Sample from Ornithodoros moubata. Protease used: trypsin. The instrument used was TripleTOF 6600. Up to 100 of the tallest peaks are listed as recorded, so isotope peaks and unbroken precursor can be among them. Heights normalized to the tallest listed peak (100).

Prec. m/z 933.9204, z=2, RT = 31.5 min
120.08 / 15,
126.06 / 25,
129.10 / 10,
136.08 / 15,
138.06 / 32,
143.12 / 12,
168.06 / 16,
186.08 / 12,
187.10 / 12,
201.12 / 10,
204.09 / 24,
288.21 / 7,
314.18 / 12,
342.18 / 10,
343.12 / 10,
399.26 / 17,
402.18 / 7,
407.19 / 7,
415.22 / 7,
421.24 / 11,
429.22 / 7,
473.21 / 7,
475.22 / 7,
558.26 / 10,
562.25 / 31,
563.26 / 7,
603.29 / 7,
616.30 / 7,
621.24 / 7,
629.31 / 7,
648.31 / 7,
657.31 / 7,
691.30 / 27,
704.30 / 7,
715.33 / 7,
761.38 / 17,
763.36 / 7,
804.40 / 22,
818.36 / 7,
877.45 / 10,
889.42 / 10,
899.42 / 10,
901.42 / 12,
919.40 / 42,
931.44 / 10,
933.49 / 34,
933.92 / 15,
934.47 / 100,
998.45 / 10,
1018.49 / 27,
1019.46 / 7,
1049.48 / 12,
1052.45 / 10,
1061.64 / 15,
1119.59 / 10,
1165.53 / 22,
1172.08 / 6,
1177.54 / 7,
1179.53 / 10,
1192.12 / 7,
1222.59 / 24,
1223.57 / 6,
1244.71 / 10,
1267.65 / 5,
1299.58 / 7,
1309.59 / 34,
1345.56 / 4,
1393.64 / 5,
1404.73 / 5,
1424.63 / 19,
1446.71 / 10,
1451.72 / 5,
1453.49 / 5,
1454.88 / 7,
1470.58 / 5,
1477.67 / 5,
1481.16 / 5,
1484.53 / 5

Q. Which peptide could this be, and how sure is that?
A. GGVGATDSGFVDIESGNER
Confidence: highly likely
Lower-ranked matches: none found

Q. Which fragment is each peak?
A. imm(F) = 120.08, a5 = 314.18, b5 = 342.18, b7 = 558.26, y5 = 562.25, y5+i = 563.26, y11-NH3^2 = 603.29, y6 = 691.30, y13-NH3^2 = 704.30, y14^2 = 763.36, y7 = 804.40, y16-H2O^2 = 818.36, y8-H2O = 901.42, y8 = 919.40, y9 = 1018.49, y10 = 1165.53, y11 = 1222.59, y12 = 1309.59, y13 = 1424.63